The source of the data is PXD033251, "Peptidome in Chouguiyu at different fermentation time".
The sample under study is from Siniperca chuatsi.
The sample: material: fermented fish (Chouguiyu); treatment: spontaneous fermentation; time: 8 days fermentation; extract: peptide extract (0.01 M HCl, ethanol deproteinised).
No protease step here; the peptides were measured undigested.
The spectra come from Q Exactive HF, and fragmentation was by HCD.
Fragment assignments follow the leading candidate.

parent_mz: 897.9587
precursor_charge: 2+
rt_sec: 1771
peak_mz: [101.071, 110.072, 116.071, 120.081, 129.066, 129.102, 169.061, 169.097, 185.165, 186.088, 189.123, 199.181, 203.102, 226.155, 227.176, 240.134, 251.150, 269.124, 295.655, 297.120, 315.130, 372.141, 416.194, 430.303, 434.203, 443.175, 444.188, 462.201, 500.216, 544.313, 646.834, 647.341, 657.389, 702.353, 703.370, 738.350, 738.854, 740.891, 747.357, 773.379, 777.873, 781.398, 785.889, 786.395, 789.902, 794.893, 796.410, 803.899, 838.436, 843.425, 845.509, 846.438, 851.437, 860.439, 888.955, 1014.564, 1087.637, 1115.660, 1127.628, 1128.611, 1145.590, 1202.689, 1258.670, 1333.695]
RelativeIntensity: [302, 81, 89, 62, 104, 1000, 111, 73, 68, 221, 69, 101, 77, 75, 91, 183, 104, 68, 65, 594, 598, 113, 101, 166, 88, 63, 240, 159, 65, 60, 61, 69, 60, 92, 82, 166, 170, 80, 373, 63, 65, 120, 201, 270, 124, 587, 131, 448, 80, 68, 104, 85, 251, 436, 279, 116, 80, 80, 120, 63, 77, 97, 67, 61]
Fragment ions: 101.071 (imm Q) | 120.081 (imm F) | 169.061 (b(2)-H2O) | 186.088 (GQ internal) | 189.123 (y(2)) | 199.181 (LL-CO internal) | 227.176 (LL internal) | 297.120 (b(3)-H2O) | 315.130 (b(3)) | 430.303 (y(4)) | 434.203 (a(4)) | 444.188 (b(4)-H2O) | 462.201 (b(4)) | 738.350 (b(13)-H2O²⁺) | 738.854 (b(13)-H2O²⁺+i) | 740.891 (y(13)²⁺) | 747.357 (b(13)²⁺) | 794.893 (b(14)-H2O²⁺) | 796.410 (y(14)-NH3²⁺) | 803.899 (b(14)²⁺) | 845.509 (y(8)) | 851.437 (b(15)-H2O²⁺) | 860.439 (b(15)²⁺) | 888.955 (prec-H2O²⁺) | 1087.637 (y(10))
Proposed sequence: EGQFMDNKKASEKLLG
Est. probability: 99%
Mods: none
Monoisotopic mass: 1793.8982 Da
Precursor mass error: +2.6 ppm
Share of listed intensity explained: 57%
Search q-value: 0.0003
Neutral mass: 1793.903 Da